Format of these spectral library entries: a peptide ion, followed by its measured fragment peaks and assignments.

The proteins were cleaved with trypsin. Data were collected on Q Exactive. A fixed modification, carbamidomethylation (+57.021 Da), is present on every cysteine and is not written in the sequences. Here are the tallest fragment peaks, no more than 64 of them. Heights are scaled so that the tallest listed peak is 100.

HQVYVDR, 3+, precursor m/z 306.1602
- 100.999: 3
- 110.072: 27 (imm(H))
- 112.088: 3 (imm(R-NH3))
- 115.087: 3
- 116.071: 7
- 119.050: 9
- 129.067: 2
- 130.086: 1
- 130.098: 2
- 136.076: 100 (imm(Y))
- 151.584: 3
- 155.093: 13
- 156.077: 2
- 158.056: 5
- 158.093: 8 (y1-NH3)
- 175.120: 48 (y1)
- 183.113: 2
- 196.146: 2
- 197.129: 2
- 212.104: 1
- 215.104: 2 (int. VD)
- 221.104: 3
- 235.145: 1
- 248.115: 8 (b2-H2O)
- 249.098: 14 (b2-NH3)
- 255.110: 2
- 257.198: 3
- 266.125: 30 (b2)
- 273.120: 11 (y2-NH3)
- 288.204: 2
- 290.147: 23 (y2)
- 302.162: 3
- 320.172: 10
- 329.173: 8
- 330.156: 18
- 337.199: 6 (a3)
- 347.184: 31 (b3-H2O)
- 365.195: 21 (b3)
- 369.226: 4
- 372.189: 2 (y3-NH3)
- 389.216: 35 (y3)
- 439.234: 1
- 552.279: 3 (y4)
Match probability: 99%

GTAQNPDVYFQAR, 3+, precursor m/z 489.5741
- 101.071: 8 (imm(Q))
- 103.055: 3
- 112.087: 3 (imm(R-NH3))
- 113.072: 8
- 115.087: 4
- 116.071: 4
- 119.050: 8
- 120.081: 71 (imm(F))
- 131.082: 9 (a2)
- 136.076: 100 (imm(Y))
- 141.066: 8 (b2-H2O)
- 158.093: 9 (y1-NH3)
- 159.077: 8 (b2)
- 165.102: 5
- 167.082: 4
- 175.120: 24 (y1)
- 183.078: 4
- 185.092: 5 (int. PD-CO)
- 195.077: 4
- 200.104: 12 (int. AQ)
- 212.104: 12 (b3-H2O)
- 213.088: 24 (int. PD)
- 223.109: 5
- 226.083: 3
- 229.130: 7 (y2-NH3)
- 233.166: 14
- 243.109: 5 (int. QN)
- 245.126: 3
- 246.157: 8 (y2)
- 261.159: 3
- 265.120: 3
- 266.151: 4
- 272.171: 3
- 276.136: 7 (int. FQ)
- 283.145: 7 (int. YF-CO)
- 293.115: 3
- 297.120: 4
- 310.104: 3
- 311.140: 4 (int. YF)
- 312.157: 4 (int. PDV)
- 314.147: 3 (int. AQN)
- 327.130: 5 (int. NPD)
- 339.179: 4
- 340.162: 6 (b4-H2O)
- 357.189: 6 (y3-NH3)
- 374.216: 22 (y3)
- 425.215: 7
- 437.178: 4
- 438.165: 4
- 454.206: 3 (b5-H2O)
- 455.189: 7 (b5-NH3)
- 472.216: 5 (b5)
- 498.341: 6
- 504.256: 4 (y4-NH3)
- 521.285: 55 (y4)
- 554.257: 5
- 613.366: 3
- 684.349: 51 (y5)
- 717.322: 20
- 728.397: 5
- 783.418: 20 (y6)
- 815.430: 9
- 898.439: 6 (y7)
- 995.494: 6 (y8)
Match probability: 99%